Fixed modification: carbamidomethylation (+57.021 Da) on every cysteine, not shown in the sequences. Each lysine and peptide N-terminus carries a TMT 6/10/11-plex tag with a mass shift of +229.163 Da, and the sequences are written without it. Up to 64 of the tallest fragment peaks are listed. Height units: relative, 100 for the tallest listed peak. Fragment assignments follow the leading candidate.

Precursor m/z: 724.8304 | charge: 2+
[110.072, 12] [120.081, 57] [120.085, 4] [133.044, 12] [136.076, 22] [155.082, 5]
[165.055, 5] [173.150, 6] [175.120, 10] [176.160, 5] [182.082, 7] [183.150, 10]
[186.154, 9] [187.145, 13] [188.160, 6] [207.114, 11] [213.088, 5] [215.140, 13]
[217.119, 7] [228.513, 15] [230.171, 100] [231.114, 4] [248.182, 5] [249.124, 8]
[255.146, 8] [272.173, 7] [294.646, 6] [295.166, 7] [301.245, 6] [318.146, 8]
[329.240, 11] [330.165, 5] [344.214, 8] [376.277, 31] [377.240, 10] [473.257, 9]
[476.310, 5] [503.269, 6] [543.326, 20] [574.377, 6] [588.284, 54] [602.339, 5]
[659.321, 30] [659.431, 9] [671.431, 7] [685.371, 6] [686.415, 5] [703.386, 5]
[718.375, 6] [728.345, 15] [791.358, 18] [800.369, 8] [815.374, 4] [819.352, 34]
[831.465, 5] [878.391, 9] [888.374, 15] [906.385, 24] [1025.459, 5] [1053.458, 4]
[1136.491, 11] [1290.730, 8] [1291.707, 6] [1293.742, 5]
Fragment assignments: [(182.082, "y(1)"), (295.166, "y(2)"), (344.214, "b(1)"), (473.257, "b(2)"), (588.284, "b(3)"), (659.321, "b(4)"), (819.352, "b(5)"), (906.385, "b(6)"), (1053.458, "b(7)"), (888.374, "b(6)-H2O"), (1136.491, "b(8)-H2O"), (791.358, "a(5)"), (878.391, "a(6)"), (1025.459, "a(7)"), (120.081, "F immonium"), (133.044, "C(cam) immonium"), (136.076, "Y immonium"), (230.171, "intact tag")]
Best candidate: NEDACSFTLY
Estimated probability: 99%
Mods: only the fixed ones; Chemical formula: C60[13C]4H94N13[15N]O22S; Source protein: Pyruvate dehydrogenase E1 component subunit alpha, mitochondrial (PDA1, P16387); Species: Saccharomyces cerevisiae; Measured neutral mass: 1447.646 Da; Cleavage: one end was not made by the enzyme

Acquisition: Sample origin: Saccharomyces cerevisiae. The sample: strain: BY4743 (diploid); material: isolated nuclei. The digestion used trypsin. Instrument for these spectra: Q Exactive.